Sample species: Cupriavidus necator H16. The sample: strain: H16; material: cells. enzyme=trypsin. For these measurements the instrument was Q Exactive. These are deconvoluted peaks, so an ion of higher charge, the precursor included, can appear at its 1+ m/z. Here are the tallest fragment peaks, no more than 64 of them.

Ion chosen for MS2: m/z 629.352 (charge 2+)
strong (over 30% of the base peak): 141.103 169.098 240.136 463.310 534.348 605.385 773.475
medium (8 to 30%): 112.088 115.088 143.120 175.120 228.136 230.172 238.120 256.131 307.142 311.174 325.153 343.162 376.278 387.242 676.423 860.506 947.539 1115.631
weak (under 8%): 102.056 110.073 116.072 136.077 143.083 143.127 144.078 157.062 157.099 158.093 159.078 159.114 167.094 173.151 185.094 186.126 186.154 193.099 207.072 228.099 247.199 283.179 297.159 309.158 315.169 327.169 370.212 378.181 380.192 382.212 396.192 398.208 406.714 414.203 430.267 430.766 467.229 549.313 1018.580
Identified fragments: y1 +K(+229.16) = 376.278, y2 +S = 463.310, y3 +A = 534.348, y4 +A = 605.385, y5 +A = 676.423, y6 +P = 773.475, y6++ = 387.242, y7 +S = 860.506, y8 +S = 947.539, y9 +A = 1018.580, y10 +P = 1115.631, b2 +AA = 143.083, b3 +P = 240.136, b4 +A = 311.174, b5 +S = 398.208, y10-H2O++ = 549.313, b5-H2O = 380.192, b6-H2O = 467.229, a2 = 115.088, a4 = 283.179, a5 = 370.212, internal AP-CO = 141.103, internal SP-CO = 157.099, internal AS = 159.078, internal AP = 169.098, internal SP = 185.094, internal PAS-H2O = 238.120, internal PAS = 256.131, internal APAS = 327.169, internal PASS = 343.162, whole tag = 230.172
Leading candidate: AAPASSPAAASK(+229.16)
Est. probability: 0.99
Calculated mass: 1256.6928 Da; Explained intensity: 76%; Bond coverage: 10 of 11; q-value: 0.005; Species: Cupriavidus necator